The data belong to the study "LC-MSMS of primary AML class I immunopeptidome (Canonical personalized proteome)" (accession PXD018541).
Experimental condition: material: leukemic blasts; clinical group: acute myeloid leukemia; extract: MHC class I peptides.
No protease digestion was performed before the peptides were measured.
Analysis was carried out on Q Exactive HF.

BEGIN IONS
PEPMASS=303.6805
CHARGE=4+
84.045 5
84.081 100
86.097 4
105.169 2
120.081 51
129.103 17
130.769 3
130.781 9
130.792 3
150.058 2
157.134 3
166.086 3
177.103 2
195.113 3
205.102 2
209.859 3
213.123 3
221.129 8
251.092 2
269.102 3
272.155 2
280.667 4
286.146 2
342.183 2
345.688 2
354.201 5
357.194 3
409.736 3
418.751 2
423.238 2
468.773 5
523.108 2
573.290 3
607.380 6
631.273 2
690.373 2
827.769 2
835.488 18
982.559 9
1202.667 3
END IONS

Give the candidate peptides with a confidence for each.
#1 KTFKQRRTF (high)

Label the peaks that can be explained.
* 166.086 = y(1) +F
* 423.238 = y(3) +RT
* 354.201 = y(5)^2 +QR
* 835.488 = y(6) +K
* 982.559 = y(7) +F
* 690.373 = y(5)-17
* 345.688 = y(5)-17^2
* 409.736 = y(6)-17^2
* 213.123 = b(2)-17
* 84.045 = immonium Q-17
* 84.081 = immonium K-17
* 120.081 = immonium F

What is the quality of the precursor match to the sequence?
The computed m/z is 303.6806; the error is therefore -0.5 ppm.